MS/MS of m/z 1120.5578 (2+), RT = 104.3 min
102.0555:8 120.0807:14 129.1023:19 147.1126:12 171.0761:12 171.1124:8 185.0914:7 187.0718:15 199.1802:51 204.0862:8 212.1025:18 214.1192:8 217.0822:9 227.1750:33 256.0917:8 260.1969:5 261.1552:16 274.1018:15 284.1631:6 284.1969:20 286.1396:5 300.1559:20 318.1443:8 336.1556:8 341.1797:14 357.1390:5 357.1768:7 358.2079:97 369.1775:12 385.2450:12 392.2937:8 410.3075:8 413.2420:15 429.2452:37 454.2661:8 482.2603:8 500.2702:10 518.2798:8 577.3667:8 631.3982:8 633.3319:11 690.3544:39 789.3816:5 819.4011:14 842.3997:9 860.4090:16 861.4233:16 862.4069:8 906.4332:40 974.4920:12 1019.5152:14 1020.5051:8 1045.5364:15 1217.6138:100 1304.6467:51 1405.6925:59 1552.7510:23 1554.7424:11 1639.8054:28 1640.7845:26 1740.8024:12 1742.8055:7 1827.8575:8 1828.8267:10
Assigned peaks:
147.1126,y(1) +K
261.1552,y(2) +N
358.2079,y(3) +P
429.2452,y(4) +A
633.3319,y(6) +GF
690.3544,y(7) +G
819.4011,y(8) +E
906.4332,y(9) +S
1019.5152,y(10) +L
1217.6138,y(12) +PT
1304.6467,y(13) +S
1405.6925,y(14) +T
1552.7510,y(15) +F
1639.8054,y(16) +S
1827.8575,y(18) +ST
227.1750,b(2) +LL
284.1969,b(3) +G
413.2420,b(4) +E
500.2702,b(5) +S
129.1023,y(1)-H2O
341.1797,y(3)-NH3
862.4069,y(17)-NH3^2
482.2603,b(5)-H2O
199.1802,a(2)
385.2450,a(4)
171.1124,int(LG)
185.0914,int(SP)
187.0718,int(GE)
212.1025,int(PN)
217.0822,int(ES)
256.0917,int(GES-H2O)
274.1018,int(GES)
286.1396,int(TSP)
300.1559,int(LGE)
318.1443,int(TSF-H2O)
336.1556,int(TSF)
102.0555,E immonium
120.0807,F immonium
What it could be:
1) LLGESTSFTSPTLSEGGFAPNK	very high
PTMs: none
Explained intensity: 77%
Cleavages seen: 18 of 21
Organism: Chlorella vulgaris
Measured neutral mass: 2239.101 Da
Order taken from the database: P11-T12, G17-F18

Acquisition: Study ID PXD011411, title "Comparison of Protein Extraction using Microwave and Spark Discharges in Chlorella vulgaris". The sample was sourced from Chlorella vulgaris. The sample: material: whole cells; treatment: spark discharge; extract: pellet; time: directly processed. The proteins underwent trypsin digestion. The spectra come from Q Exactive, and fragmentation was by HCD.